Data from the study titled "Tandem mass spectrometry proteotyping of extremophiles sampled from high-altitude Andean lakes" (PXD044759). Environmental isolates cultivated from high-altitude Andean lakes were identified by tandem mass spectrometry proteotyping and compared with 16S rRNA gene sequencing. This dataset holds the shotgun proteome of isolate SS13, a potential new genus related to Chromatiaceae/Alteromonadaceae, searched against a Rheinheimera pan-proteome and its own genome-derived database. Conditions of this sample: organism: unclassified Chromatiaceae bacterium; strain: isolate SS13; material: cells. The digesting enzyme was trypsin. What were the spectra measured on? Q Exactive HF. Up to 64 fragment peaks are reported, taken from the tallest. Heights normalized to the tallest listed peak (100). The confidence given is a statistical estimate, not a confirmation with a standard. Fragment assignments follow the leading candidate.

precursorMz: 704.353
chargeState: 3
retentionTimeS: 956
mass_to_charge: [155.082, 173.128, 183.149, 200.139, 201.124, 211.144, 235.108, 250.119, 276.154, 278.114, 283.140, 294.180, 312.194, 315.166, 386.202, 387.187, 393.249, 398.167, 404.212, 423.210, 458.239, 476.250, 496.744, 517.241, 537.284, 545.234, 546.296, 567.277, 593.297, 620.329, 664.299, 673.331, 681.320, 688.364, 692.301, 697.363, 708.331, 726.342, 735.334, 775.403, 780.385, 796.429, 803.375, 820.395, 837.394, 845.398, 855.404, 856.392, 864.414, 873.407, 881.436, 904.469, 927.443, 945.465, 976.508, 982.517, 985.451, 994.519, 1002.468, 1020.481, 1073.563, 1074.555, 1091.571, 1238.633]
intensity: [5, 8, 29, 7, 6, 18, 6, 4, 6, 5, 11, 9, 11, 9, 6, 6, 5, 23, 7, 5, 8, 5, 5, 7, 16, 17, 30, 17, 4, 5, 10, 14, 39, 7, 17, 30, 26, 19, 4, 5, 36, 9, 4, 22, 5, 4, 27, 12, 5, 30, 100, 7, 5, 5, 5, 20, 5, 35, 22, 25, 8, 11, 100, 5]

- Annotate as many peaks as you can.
  PG internal = 155.082, TV-CO internal = 173.128, PL-CO internal = 183.149, AK internal = 200.139, TV internal = 201.124, PL internal = 211.144, NY-CO internal = 250.119, y2 = 276.154, NY internal = 278.114, PGQ internal = 283.140, PLT-H2O internal = 294.180, PLT internal = 312.194, TVN internal = 315.166, y3-H2O = 386.202, y3-NH3 = 387.187, PGQD internal = 398.167, y3 = 404.212, y9-H2O++ = 537.284, PGQDF internal = 545.234, y9++ = 546.296, y4 = 567.277, b6-H2O = 593.297, y5-NH3 = 664.299, y5 = 681.320, PLTVNY internal = 688.364, PGQDFF internal = 692.301, b7-H2O = 708.331, b7 = 726.342, y6 = 780.385, b8-H2O = 855.404, b8-NH3 = 856.392, y7-NH3 = 864.414, b8 = 873.407, y7 = 881.436, y8-H2O = 976.508, y8 = 994.519, b9-H2O = 1002.468, b9 = 1020.481, y9-H2O = 1073.563, y9-NH3 = 1074.555, y9 = 1091.571, y10 = 1238.633

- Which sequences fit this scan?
  1. EAKPGQDFFPLTVNYQEK	0.99